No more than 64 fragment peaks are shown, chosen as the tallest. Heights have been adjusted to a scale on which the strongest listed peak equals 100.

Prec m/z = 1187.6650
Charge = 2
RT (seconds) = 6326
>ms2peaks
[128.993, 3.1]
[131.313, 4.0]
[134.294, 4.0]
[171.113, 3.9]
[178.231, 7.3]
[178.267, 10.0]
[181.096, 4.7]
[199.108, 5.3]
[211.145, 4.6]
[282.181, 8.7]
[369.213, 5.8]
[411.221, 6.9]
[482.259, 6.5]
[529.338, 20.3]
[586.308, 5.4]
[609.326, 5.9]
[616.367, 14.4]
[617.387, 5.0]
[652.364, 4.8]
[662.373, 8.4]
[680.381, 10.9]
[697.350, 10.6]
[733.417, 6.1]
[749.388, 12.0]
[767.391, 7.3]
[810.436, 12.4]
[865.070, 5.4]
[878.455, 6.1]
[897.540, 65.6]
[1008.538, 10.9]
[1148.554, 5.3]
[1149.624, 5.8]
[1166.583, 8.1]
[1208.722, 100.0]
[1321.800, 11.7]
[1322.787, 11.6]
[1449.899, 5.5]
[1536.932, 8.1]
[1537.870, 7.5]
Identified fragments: y5 (529.338) | y6 +S (616.367) | y9 +PAL (897.540) | y12 +PTI (1208.722) | y13 +I (1321.800) | b8 (767.391) | b12 (1166.583) | b8-H2O (749.388) | internal-PT-CO (171.113) | internal-PT-H2O (181.096) | internal-PT (199.108) | internal-PL (211.145) | internal-PLA (282.181) | internal-PALS (369.213) | internal-PLAE (411.221) | internal-PLAEA (482.259) | internal-PTPLAE (609.326)
Possible peptides: {"SAPTPLAEASQIPTIPALSPLTAK": "strong, 90%"}
PTMs: none
Error: -0.0 ppm
Share of listed intensity explained: 65%
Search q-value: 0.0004
Neutral mass: 2373.315 Da
Order not shown by the fragments: S1-E8, A9-Q11, P13-I15, P16-L18, P20-K24

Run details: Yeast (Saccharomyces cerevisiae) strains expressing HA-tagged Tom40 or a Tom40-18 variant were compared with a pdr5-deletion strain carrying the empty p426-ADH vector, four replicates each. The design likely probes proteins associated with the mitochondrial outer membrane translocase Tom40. Experimental condition: organism: Saccharomyces cerevisiae. The proteins had been digested by trypsin. Tandem mass spectra were obtained by HCD.